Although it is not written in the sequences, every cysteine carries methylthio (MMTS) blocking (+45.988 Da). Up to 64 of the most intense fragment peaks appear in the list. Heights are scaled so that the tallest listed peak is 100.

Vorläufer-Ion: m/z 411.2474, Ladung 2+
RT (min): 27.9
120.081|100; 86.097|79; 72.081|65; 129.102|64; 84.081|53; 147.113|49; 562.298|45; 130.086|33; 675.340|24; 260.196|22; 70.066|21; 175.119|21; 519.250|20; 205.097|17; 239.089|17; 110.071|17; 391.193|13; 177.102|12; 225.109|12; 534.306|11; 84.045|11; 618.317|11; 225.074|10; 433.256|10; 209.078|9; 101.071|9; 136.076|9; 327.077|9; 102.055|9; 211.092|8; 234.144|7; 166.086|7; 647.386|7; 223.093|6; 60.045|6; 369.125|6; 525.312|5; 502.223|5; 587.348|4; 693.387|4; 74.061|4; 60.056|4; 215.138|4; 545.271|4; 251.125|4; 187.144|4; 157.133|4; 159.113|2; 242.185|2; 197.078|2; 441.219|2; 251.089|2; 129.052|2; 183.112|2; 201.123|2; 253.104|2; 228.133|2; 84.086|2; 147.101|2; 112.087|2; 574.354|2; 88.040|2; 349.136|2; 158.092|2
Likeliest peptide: no confident match

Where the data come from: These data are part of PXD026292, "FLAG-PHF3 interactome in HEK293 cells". The sample originates from Homo sapiens. The sample: strain: HEK293T; material: cells (anti-FLAG immunoprecipitate); treatment: empty vector control; time: 48 h after transfection; extract: glycine eluate, trypsin digest. Protein digestion was performed with trypsin. The spectra come from Q Exactive, and fragmentation was by HCD.